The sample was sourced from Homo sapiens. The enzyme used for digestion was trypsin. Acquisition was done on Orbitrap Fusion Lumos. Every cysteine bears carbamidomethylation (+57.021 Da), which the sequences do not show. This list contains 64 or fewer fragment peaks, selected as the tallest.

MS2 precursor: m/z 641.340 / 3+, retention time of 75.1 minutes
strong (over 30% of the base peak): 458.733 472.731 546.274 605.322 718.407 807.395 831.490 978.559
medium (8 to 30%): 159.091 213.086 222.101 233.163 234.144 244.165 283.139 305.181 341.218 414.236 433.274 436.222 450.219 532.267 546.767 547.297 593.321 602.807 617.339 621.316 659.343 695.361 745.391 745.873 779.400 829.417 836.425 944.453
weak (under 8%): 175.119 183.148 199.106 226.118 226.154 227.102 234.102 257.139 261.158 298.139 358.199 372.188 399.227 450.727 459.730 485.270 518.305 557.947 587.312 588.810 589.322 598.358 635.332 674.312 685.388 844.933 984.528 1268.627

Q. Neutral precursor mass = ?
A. The neutral mass is 1920.998 Da, from (m/z − 1.00728) × 3.

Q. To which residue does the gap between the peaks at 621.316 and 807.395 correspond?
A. Spacing 186.079 -> tryptophan (W), residue mass 186.079.

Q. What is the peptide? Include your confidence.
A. LRYGMWHFLLGDKASK, 99%

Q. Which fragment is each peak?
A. 472.731 (b7 2+), 807.395 (b6), 718.407 (y7), 831.490 (y8), 978.559 (y9), 605.322 (y6), 779.400 (a6), 944.453 (b7), 621.316 (b5), 602.807 (b9 2+), 234.144 (y2), 433.274 (y4), 305.181 (y3), 159.091 (Imm-W), 836.425 (b14-NH3 2+), 233.163 (int FL-CO), 659.343 (b10 2+), 593.321 (a5), 414.236 (int LGDK), 261.158 (int FL), 635.332 (precursor-H2O 3+), 844.933 (b14 2+), 372.188 (int GDKA), 587.312 (y6-H2O)

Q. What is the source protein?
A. NADH dehydrogenase [ubiquinone] 1 alpha subcomplex subunit 10, mitochondrial (NDUFA10, O95299), residues 36 to 51.

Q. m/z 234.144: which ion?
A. The signal at m/z 234.144 is annotated y2: the last 2 residues (SK), charge 1+.